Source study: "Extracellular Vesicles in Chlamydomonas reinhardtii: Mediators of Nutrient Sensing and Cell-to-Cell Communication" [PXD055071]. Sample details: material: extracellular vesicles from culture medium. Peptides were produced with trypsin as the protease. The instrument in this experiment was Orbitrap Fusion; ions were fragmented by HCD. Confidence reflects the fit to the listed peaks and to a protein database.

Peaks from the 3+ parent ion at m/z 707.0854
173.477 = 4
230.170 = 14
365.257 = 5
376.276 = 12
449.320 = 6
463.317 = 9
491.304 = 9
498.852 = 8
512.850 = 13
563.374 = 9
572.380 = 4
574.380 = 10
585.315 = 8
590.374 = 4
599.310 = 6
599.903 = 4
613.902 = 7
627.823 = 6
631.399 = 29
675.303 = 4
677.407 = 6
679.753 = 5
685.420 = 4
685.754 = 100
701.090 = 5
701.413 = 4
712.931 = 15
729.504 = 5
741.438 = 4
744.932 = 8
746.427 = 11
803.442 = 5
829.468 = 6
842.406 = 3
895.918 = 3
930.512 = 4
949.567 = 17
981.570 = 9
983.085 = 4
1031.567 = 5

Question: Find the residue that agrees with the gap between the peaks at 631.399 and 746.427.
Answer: Between the peaks lies a gap of 115.028, matching aspartate (D), for which the residue mass is 115.027.

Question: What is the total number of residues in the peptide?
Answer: 14 residues long.

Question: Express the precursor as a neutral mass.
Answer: 2118.234 Da, the result of (m/z minus 1.00728) times 3.

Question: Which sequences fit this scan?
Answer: [+229.1629]-AAK[+229.1629]PVVTTM[+15.9949]DGPTK[+229.1629]
P(correct): 99%

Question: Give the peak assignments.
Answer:
230.17 cleaved tag
365.26 b3++
376.28 y1
463.32 b5++
512.85 b6++
563.37 b7++
574.38 y3
613.90 b8++
631.40 y4
685.75 parent-CH4SO+++
701.09 parent-H2O+++
701.41 parent-NH3+++
729.50 b3
744.93 b10++
746.43 y5
829.47 y6-CH4SO
930.51 y7-CH4SO
1031.57 y8-CH4SO

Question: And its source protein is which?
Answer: Pherophorin-C1 protein (Q3HTK6), residues 598 to 611 (not unique: other genes encoding it, 1).

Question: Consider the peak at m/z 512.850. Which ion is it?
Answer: The ion at m/z 512.850 is b6++, corresponding to the first 6 residues (AAKPVV), charge 2+.